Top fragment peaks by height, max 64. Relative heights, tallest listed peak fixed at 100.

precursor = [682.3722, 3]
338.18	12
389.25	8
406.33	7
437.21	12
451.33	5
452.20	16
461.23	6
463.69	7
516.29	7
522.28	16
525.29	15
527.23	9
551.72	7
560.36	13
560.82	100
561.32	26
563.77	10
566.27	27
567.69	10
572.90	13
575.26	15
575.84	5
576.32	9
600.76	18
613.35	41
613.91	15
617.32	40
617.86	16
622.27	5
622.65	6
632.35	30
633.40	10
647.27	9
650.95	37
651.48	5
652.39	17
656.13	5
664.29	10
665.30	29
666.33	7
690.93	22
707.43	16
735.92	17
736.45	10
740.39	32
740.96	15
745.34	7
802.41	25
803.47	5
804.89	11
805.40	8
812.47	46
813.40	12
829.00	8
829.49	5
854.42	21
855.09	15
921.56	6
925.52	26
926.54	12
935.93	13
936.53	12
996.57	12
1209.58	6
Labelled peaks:
560.82 → b8++
812.47 → y6
617.32 → b9++
740.39 → b11++
665.30 → y5
566.27 → y4
925.52 → y7
690.93 → b10++
854.42 → b13++
652.39 → b3
452.20 → b1
525.29 → b7++
935.93 → b14++
338.18 → y2
813.40 → y6 isotope
437.21 → y3
926.54 → y7 isotope
996.57 → y8
804.89 → b12++
666.33 → y5 isotope
516.29 → b7-H2O++
551.72 → b8-H2O++
921.56 → b6
461.23 → b6++
Top hit: [TMTpro]-FEAPTAQALFVEVYR
Certainty: 0.99
Elemental formula: C90[13C]7H146N20[15N]2O26 | Calculated monoisotopic mass: 2044.0954 Da | Precursor mass error: -0.3 ppm | Matched intensity: 50% | Cleavages seen: 11 of 14 | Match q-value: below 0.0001 | Order taken from the database: E2-A3, P4-A6

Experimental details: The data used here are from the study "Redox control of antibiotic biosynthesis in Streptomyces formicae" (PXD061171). Organism(s): Streptomyces formicae. Sample conditions: material: whole-cell biomass; medium: SFM agar; time: 5 days growth. enzyme=trypsin. Data were collected with CID fragmentation on Orbitrap Eclipse. Expect fragment mass errors of up to 0.5 m/z.